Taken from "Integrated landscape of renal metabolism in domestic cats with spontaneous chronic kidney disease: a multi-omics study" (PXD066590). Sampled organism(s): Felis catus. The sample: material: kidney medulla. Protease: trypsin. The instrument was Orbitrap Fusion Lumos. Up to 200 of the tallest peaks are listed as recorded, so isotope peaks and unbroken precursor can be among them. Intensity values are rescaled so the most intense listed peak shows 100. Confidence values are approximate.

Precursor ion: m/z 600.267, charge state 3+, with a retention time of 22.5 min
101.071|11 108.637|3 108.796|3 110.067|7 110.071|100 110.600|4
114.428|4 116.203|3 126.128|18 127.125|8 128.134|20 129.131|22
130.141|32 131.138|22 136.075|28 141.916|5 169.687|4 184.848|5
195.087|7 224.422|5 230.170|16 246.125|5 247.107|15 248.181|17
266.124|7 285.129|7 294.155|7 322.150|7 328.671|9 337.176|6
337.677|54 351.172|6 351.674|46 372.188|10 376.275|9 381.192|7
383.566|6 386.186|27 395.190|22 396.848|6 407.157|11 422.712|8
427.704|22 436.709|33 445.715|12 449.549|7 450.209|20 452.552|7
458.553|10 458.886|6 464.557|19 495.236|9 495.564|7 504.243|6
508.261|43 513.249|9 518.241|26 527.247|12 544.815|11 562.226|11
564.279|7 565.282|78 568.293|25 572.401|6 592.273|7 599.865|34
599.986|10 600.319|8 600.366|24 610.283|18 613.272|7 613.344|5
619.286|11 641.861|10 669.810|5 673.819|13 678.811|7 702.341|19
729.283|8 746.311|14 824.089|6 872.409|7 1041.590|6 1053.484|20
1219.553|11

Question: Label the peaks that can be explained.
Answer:
562.226  y_4+
746.311  y_6+ +PS
508.261  b_2+ +[TMT6plex]-YD
565.282  b_3+ +G
702.341  b_4+ +H
351.674  b_4++
395.190  b_5++ +S
445.715  b_6++ +T
1053.484  b_7+ +Y
527.247  b_7++
619.286  b_9++ +PS
407.157  y_3-H2O+
729.283  y_6-NH3+
386.186  b_5-H2O++
872.409  b_6-H2O+
436.709  b_6-H2O++
518.241  b_7-H2O++
1219.553  b_9-H2O+
610.283  b_9-H2O++
678.811  b_10-H2O++
195.087  int(GH)
266.124  int(HQ)
322.150  int(PSH)
450.209  int(PSHQ)
613.272  int(PSHQY)
101.071  immonium Q
110.071  immonium H
136.075  immonium Y
230.170  intact tag
126.128  tag reporter
127.125  tag reporter
128.134  tag reporter
129.131  tag reporter
130.141  tag reporter
131.138  tag reporter

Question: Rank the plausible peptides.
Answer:
1. [TMT6plex]-YDGHSTYPSHQYD, probability 99%